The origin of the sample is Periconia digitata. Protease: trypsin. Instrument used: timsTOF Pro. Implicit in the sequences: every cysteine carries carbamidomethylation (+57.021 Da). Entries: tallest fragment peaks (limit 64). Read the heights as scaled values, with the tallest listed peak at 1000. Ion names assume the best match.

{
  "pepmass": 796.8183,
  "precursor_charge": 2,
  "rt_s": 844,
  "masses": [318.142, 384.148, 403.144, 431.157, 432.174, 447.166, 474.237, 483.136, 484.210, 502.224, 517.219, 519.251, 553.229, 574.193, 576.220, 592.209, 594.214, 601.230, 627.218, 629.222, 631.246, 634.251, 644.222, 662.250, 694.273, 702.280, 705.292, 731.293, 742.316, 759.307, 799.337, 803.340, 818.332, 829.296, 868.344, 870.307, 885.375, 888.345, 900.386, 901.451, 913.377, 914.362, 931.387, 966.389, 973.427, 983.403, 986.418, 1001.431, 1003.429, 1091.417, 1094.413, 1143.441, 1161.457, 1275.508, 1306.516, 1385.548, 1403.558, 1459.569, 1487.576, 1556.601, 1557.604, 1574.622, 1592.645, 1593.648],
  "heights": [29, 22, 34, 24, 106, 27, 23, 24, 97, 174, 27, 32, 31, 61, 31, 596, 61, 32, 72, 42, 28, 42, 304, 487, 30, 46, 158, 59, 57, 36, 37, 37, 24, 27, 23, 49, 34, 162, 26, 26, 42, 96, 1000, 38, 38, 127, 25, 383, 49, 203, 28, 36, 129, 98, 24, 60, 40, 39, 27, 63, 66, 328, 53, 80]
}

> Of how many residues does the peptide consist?
Its length is 15 residues.

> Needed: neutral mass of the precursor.
First m/z − 1.00728, then × 2: 1591.622 Da.

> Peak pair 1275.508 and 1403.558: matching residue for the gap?
Observed 128.050, residue mass 128.059, matched to glutamine (Q).

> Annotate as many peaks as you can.
y_3 +QGN (318.142) | y_5 +GG (432.174) | y_6 +C (592.209) | y_7 +I (705.292) | y_9 +PE (931.387) | y_10 +C (1091.417) | y_12 +NT (1306.516) | b_5 (502.224) | b_6 +C (662.250) | b_7 +P (759.307) | b_8 +E (888.345) | b_9 +I (1001.431) | b_10 +C (1161.457) | b_12 +GG (1275.508) | b_13 +Q (1403.558) | y_9-H2O (913.377) | y_9-NH3 (914.362) | b_4-NH3 (384.148) | b_5-H2O (484.210) | b_10-H2O (1143.441) | b_13-H2O (1385.548)

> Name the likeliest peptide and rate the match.
ASQNTCPEICGGQGN
Confidence: very high, 99%
Other possibilities: n/a

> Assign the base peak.
m/z 931.387 is due to y_9, that is, the last 9 residues (PEICGGQGN), charge 1+.